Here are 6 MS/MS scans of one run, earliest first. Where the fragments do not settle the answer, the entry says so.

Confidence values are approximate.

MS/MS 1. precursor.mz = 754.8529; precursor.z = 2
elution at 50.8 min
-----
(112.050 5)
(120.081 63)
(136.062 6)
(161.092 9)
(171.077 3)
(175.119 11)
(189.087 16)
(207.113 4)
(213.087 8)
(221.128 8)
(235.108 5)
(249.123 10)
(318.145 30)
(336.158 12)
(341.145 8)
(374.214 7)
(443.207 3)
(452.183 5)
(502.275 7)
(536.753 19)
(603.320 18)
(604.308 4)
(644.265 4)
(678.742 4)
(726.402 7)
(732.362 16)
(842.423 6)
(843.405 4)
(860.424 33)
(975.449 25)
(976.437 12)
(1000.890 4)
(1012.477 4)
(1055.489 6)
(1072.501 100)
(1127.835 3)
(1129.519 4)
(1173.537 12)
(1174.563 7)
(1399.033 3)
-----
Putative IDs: no confident match

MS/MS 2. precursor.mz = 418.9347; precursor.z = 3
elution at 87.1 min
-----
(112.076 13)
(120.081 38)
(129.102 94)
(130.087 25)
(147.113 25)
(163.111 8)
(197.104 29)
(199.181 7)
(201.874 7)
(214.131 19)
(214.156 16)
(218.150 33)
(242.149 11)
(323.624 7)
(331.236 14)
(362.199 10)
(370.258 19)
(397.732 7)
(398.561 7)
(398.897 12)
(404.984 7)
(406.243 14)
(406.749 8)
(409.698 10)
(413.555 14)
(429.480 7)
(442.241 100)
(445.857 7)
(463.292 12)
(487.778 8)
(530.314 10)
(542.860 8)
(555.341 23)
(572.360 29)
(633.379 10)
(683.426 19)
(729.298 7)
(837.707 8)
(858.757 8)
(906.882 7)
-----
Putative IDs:
1. GRIDIKQLIAK 99%
Fragment annotation:
ion	m/z
b_4	442.241
y_1-H2O	129.102
y_2	218.150
b_2-NH3	197.104
y_1	147.113
y_1-NH3	130.087
b_2	214.131
b_6	683.426
int(QL-CO)	214.156
y_3	331.236
b_7++	406.243
int(QL)	242.149
b_7-NH3++	397.732

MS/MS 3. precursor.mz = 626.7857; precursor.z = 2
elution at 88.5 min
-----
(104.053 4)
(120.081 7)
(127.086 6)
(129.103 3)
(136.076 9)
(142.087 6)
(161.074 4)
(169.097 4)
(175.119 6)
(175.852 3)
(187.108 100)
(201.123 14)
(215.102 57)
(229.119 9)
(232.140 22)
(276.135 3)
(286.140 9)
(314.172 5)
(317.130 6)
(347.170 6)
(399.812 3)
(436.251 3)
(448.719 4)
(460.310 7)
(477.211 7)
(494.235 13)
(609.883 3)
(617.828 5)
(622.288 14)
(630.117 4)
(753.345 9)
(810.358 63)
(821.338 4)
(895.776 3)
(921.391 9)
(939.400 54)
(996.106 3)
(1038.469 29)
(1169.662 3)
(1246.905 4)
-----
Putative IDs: none found

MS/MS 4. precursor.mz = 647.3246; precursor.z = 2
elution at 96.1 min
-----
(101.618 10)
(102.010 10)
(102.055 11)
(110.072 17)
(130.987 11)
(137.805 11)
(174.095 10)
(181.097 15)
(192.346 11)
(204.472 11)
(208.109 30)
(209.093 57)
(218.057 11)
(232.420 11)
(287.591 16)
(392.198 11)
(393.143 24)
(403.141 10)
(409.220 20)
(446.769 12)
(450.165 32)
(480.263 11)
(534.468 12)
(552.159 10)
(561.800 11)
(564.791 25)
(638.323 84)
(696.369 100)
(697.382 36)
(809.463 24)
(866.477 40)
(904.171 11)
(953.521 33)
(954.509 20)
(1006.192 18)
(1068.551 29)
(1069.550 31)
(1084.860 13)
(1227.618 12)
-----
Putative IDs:
1. QPDSGISSIRSF 99%
Fragment annotation:
ion	m/z
y_6	696.369
p-H2O++	638.323
b_2-NH3	209.093
y_8	866.477
y_9	953.521
y_10 iso1	1069.550
b_2-H2O	208.109
y_10	1068.551
b_11++	564.791
y_7	809.463
y_3	409.220
y_3-NH3	392.198

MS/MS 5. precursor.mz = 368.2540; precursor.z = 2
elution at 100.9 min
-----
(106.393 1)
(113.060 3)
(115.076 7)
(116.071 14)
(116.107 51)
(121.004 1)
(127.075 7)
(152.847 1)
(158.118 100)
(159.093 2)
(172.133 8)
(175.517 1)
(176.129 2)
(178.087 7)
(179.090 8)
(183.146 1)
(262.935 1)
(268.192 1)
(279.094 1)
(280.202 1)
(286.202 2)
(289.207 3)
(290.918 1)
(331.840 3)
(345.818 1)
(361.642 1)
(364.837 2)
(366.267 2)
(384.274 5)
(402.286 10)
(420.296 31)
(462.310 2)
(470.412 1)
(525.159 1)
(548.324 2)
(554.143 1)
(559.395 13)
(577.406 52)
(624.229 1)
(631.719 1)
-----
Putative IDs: unidentified

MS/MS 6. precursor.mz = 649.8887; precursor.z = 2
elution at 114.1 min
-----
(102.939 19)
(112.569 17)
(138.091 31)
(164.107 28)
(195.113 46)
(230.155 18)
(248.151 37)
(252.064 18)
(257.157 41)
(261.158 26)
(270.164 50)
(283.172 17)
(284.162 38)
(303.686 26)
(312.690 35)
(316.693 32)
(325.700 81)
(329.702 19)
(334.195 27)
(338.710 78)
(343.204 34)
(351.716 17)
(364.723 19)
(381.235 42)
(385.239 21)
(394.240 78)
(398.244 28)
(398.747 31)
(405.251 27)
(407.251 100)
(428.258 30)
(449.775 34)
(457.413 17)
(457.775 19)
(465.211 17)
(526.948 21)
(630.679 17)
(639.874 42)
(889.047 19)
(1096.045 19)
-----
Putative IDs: no reliable match

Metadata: organism=Homo sapiens. Conditions of this sample: material: peripheral blood mononuclear cells; clinical group: acute myeloid leukemia; extract: HLA-bound peptides (immunoprecipitation). The analysis was done without digesting the sample with a protease. Fragmentation was done with HCD.